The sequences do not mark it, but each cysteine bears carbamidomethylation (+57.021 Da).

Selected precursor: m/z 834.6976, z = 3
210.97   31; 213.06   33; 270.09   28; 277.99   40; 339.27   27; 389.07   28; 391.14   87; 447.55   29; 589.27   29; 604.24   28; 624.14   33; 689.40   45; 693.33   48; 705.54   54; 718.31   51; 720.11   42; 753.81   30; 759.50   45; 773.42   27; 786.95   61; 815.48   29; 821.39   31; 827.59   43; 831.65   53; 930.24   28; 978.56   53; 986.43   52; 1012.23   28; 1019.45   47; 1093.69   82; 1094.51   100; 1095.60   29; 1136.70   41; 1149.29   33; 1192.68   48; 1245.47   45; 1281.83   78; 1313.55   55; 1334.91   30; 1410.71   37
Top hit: LPQQSYNFDPDTCDESVDPFK - 0.90
Elemental formula: C109H156N26O40S
Calculated monoisotopic mass: 2501.0693 Da
Mass error: +0.7 ppm
Intensity explained: 22%
Cleavages seen: 6 of 20
Residues the ladder does not order: L1-Q3, Q4-N7, P10-D14, E15-D18, P19-K21
Annotation: y3 = 391.14; y7 = 821.39; y12²⁺ = 705.54; b3 = 339.27; b7 = 831.65; b8 = 978.56; b9 = 1093.69

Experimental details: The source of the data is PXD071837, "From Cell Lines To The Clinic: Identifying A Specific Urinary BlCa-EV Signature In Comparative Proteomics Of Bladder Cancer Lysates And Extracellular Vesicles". The sample originates from Homo sapiens. Peptides were generated by digestion with trypsin. These are HCD spectra acquired on Orbitrap Eclipse. MS2 resolution: low (0.5 m/z tolerance).